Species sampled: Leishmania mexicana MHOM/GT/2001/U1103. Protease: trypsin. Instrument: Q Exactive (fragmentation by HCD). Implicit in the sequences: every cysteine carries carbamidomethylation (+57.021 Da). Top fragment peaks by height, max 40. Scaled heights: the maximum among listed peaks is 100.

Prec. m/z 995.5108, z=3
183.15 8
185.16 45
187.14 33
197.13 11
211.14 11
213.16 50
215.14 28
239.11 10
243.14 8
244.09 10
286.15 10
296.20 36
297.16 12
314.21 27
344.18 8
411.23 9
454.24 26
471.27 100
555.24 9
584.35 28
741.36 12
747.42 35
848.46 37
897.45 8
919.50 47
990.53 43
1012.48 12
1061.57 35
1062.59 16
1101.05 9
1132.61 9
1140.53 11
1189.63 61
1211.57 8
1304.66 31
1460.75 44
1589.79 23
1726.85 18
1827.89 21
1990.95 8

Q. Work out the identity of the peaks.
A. y4 at 471.27, y5 at 584.35, y6 at 747.42, y7 at 848.46, y8 at 919.50, y9 at 990.53, y10 at 1061.57, y11 at 1132.61, y12 at 1189.63, y13 at 1304.66, y15 at 1460.75, y16 at 1589.79, y17 at 1726.85, y18 at 1827.89, y19 at 1990.95, y21(2+) at 1101.05, b2 at 213.16, b3 at 314.21, y2-17 at 286.15, y4-17 at 454.24, b3-18 at 296.20, a2 at 185.16, PL-28 internal at 183.15, LT-28 internal at 187.14, LT-18 internal at 197.13, PL internal at 211.14, LT internal at 215.14, TH internal at 239.11, LE internal at 243.14, EN internal at 244.09, PAQ internal at 297.16, TLE internal at 344.18

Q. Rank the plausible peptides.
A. VLTLENNPLYTHEGVDGAAAATYIPAQR
Confidence: 99%

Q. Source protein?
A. Leucine-rich repeat protein (LMXM_10_0180, E9AN24), residues 152 to 179.

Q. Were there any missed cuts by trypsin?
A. No missed cleavages.